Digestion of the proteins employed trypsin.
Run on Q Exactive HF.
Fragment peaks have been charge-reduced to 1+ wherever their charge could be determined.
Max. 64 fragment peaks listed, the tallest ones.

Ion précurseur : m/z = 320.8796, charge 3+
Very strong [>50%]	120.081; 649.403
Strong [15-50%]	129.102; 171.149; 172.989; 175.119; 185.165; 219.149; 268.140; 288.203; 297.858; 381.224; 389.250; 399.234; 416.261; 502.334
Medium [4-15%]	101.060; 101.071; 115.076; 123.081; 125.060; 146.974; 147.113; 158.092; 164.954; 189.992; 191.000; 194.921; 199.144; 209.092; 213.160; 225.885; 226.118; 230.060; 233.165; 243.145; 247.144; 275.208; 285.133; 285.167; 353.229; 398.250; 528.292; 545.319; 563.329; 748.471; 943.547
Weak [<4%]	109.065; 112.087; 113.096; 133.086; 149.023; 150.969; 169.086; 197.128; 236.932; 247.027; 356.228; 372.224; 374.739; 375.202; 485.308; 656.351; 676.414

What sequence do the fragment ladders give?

The precursor sits at m/z 320.8796 with charge 3+, so the neutral mass is 959.617 Da.

Reading from the C-terminal end, the y series starts at water plus a proton (19.018):
y1 147.113: +128.095 = K
y2 275.208: +128.095 = K
y3 389.250: +114.042 = N
y4 502.334: +113.084 = L/I
y5 649.403: +147.069 = F
y6 748.471: +99.068 = V
From the last y ion up to MH+: 212.15 = a gap, perhaps L/I + V

These steps get as far as (212.15 Da)VFLNKK, leaving the gaps open. Any L could be I.

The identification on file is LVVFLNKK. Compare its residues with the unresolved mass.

212.15 = LV (calculated 212.152)
The whole peptide comes to 959.617 Da, against 959.617 measured.

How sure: confident, 99%
Matched peaks: y1+ +K (147.113), y2+ +K (275.208), y3+ +N (389.250), y4+ +L (502.334), y5+ +F (649.403), y6+ +V (748.471), y6++ (374.739), b2+ +LV (213.160), y1-H2O+ (129.102), y3-NH3+ (372.224), y4-NH3+ (485.308), a2+ (185.165), int. LNK (356.228), int. FLN (375.202), imm F (120.081)